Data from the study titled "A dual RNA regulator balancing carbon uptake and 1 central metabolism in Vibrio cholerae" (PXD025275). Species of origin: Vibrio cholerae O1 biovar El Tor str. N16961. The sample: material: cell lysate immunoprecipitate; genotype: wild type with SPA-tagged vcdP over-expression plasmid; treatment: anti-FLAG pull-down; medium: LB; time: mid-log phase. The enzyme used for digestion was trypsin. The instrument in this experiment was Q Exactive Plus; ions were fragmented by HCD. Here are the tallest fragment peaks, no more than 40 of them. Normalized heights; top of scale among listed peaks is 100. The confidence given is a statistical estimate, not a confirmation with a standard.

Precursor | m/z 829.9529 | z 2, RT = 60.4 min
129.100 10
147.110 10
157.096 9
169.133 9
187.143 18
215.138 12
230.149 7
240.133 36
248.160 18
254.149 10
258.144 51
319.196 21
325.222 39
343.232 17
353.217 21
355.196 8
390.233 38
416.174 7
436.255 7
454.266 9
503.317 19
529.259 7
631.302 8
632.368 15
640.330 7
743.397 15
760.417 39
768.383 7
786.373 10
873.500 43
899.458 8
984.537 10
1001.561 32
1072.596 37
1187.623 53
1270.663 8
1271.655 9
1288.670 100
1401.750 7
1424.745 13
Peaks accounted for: y1 (147.110), y2 (248.160), y3 (319.196), y4 (390.233), y5 (503.317), y7 (760.417), y8 (873.500), y9 (1001.561), y10 (1072.596), y11 (1187.623), y12 (1288.670), y13 (1401.750), b2 (157.096), b3 (258.144), y7-17 (743.397), y9-17 (984.537), y12-18 (1270.663), b3-18 (240.133), b4-18 (353.217), b5-18 (454.266), b7-18 (640.330), b8-18 (768.383), a2 (129.100), a3 (230.149), internal TI-28 (187.143), internal TI (215.138), internal TDAQ (416.174), y12-18 isotope (1271.655)
Putative IDs: {"VGTITDAQIQEIAATK": "99%"}
PTMs: none; Formula: C71H123N19O26; Error: +1.6 ppm; Intensity explained: 81%; Bonds covered: 13 of 15; Measured neutral mass: 1657.891 Da; Residues whose order the peaks leave open: V1-G2, Q10-E11